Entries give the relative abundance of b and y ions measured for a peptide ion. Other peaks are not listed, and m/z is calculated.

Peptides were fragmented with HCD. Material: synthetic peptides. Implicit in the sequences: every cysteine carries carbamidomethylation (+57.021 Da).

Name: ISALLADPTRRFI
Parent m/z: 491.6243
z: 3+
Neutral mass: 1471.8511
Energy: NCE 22
132.102 <0.006> y(1);
201.123 <0.382> b(2);
272.160 <0.086> b(3);
296.190 <0.001> y(4)++;
385.245 <0.071> b(4);
395.240 <0.312> y(6)++;
435.271 <0.001> y(3);
452.754 <0.025> y(7)++;
488.272 <0.233> y(8)++;
498.329 <0.016> b(5);
544.814 <0.409> y(9)++;
569.366 <0.003> b(6);
601.356 <0.286> y(10)++;
636.875 <0.923> y(11)++;
671.385 <0.047> b(12)++;
680.391 <1.000> y(12)++;
684.393 <0.006> b(7);
789.473 <0.003> y(6)

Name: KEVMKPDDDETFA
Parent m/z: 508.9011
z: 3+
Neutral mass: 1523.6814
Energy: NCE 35
237.123 <1.000> y(2);
258.145 <0.166> b(2);
357.213 <0.541> b(3);
414.718 <0.109> b(7)++;
472.231 <0.258> b(8)++;
488.254 <0.503> b(4);
529.745 <0.682> b(9)++;
594.266 <0.414> b(10)++;
616.349 <0.511> b(5);
644.790 <0.323> b(11)++;
828.428 <0.112> b(7);
943.455 <0.089> b(8);
1058.482 <0.075> b(9);
1187.525 <0.070> b(10);
1288.573 <0.050> b(11)

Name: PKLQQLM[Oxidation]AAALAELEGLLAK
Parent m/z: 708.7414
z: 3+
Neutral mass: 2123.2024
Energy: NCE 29
147.113 <0.071> y(1);
218.150 <0.116> y(2);
226.155 <0.125> b(2);
331.234 <0.123> y(3);
428.241 <0.069> b(7)++;
444.318 <0.036> y(4);
463.760 <0.134> b(8)++;
499.279 <0.261> b(9)++;
501.340 <0.310> y(5);
528.819 <0.029> y(10)++;
534.797 <0.440> b(10)++;
591.339 <0.137> b(11)++;
595.356 <0.100> b(5);
626.858 <0.069> b(12)++;
630.382 <0.320> y(6);
691.379 <0.135> b(13)++;
708.440 <0.193> b(6);
708.892 <0.181> y(14)++;
743.466 <0.373> y(7);
840.953 <0.035> b(16)++;
855.476 <0.093> b(7);
872.509 <0.619> y(8);
926.513 <0.067> b(8);
943.546 <1.000> y(9);
997.550 <0.117> b(9);
1056.630 <0.313> y(10);
1068.587 <0.359> b(10);
1127.667 <0.300> y(11);
1181.671 <0.078> b(11);
1198.704 <0.062> y(12);
1252.708 <0.026> b(12);
1269.741 <0.042> y(13);
1381.751 <0.029> b(13)

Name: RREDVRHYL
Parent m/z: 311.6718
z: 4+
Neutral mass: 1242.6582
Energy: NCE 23
132.102 <0.163> y(1);
157.108 <0.024> b(2)++;
221.630 <0.050> b(3)++;
271.488 <0.112> b(6)+++;
279.143 <1.000> b(4)++;
295.165 <0.118> y(2);
317.174 <0.884> b(7)+++;
328.677 <0.029> b(5)++;
344.200 <0.410> y(5)++;
371.528 <0.276> b(8)+++;
406.728 <0.601> b(6)++;
466.235 <0.018> y(7)++;
475.257 <0.228> b(7)++;
557.279 <0.065> b(4);
588.325 <0.023> y(4)

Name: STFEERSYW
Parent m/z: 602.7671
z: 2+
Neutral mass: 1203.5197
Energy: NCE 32
189.087 <0.238> b(2);
205.097 <0.282> y(1);
336.155 <0.020> b(3);
368.160 <0.058> y(2);
508.727 <0.064> y(7)++;
611.294 <0.124> y(4);
740.336 <0.532> y(5);
750.342 <0.045> b(6);
837.374 <0.113> b(7);
869.379 <0.772> y(6);
1000.437 <0.175> b(8);
1016.447 <1.000> y(7)

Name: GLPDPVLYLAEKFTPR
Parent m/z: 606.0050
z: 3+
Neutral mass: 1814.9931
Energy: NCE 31
171.113 <0.065> b(2);
175.119 <0.011> y(1);
268.166 <0.005> b(3);
272.172 <0.043> y(2);
324.695 <0.012> y(5)++;
373.219 <0.045> y(3);
389.216 <0.008> y(6)++;
424.735 <0.016> y(7)++;
481.277 <0.034> y(8)++;
520.288 <0.087> y(4);
562.809 <0.079> y(9)++;
619.351 <0.232> y(10)++;
648.383 <0.070> y(5);
668.885 <0.104> y(11)++;
717.411 <1.000> y(12)++;
774.925 <0.197> y(13)++;
777.425 <0.073> y(6);
823.451 <0.233> y(14)++;
848.462 <0.154> y(7);
961.547 <0.109> y(8);
1124.610 <0.140> y(9);
1237.694 <0.080> y(10);
1336.762 <0.010> y(11);
1433.815 <0.011> y(12)

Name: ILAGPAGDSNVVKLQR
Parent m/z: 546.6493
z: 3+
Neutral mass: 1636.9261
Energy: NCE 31
175.119 <0.058> y(1);
227.175 <0.442> b(2);
298.213 <0.055> b(3);
303.178 <0.074> y(2);
355.234 <0.028> b(4);
416.262 <0.125> y(3);
428.772 <0.006> y(7)++;
472.288 <0.059> y(8)++;
529.801 <0.023> y(9)++;
544.357 <0.203> y(4);
558.312 <0.260> y(10)++;
593.831 <0.203> y(11)++;
642.357 <0.855> y(12)++;
643.425 <0.168> y(5);
670.868 <0.729> y(13)++;
706.386 <1.000> y(14)++;
742.493 <0.071> y(6);
762.928 <0.135> y(15)++;
856.536 <0.085> y(7);
943.568 <0.181> y(8);
1058.595 <0.089> y(9);
1115.617 <0.246> y(10);
1186.654 <0.103> y(11);
1340.728 <0.006> y(13)

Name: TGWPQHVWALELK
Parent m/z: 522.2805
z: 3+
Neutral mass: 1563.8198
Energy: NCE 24
147.113 <0.020> y(1);
159.076 <0.073> b(2);
260.197 <0.059> y(2);
345.156 <0.126> b(3);
354.167 <0.009> b(6)++;
380.224 <0.003> y(6)++;
389.239 <0.008> y(3);
403.701 <0.011> b(7)++;
429.758 <0.008> y(7)++;
442.208 <0.004> b(4);
496.741 <0.002> b(8)++;
498.287 <0.045> y(8)++;
502.324 <0.010> y(4);
532.259 <0.005> b(9)++;
562.317 <0.018> y(9)++;
573.361 <0.030> y(5);
588.801 <0.004> b(10)++;
610.843 <1.000> y(10)++;
653.322 <0.005> b(11)++;
703.883 <0.187> y(11)++;
707.326 <0.009> b(6);
732.393 <0.115> y(12)++;
759.440 <0.064> y(6);
806.394 <0.005> b(7);
858.508 <0.026> y(7);
992.474 <0.002> b(8);
995.567 <0.045> y(8);
1063.511 <0.003> b(9);
1123.626 <0.004> y(9);
1220.679 <0.005> y(10);
1305.637 <0.002> b(11)

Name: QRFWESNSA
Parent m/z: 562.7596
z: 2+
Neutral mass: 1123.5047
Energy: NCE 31
177.087 <0.476> y(2);
285.167 <0.225> b(2);
374.182 <0.074> b(5)++;
432.235 <0.159> b(3);
618.315 <0.421> b(4);
747.357 <1.000> b(5);
834.389 <0.439> b(6);
948.432 <0.666> b(7)

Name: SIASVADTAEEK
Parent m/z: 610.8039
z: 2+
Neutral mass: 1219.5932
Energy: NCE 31
147.113 <0.215> y(1);
201.123 <0.860> b(2);
272.160 <0.302> b(3);
276.155 <0.085> y(2);
359.193 <0.106> b(4);
405.198 <0.056> y(3);
431.711 <0.069> y(8)++;
476.235 <0.097> y(4);
577.283 <0.211> y(5);
692.310 <0.238> y(6);
763.347 <0.875> y(7);
816.410 <0.074> b(9);
862.415 <0.305> y(8);
949.447 <0.576> y(9);
1020.484 <1.000> y(10)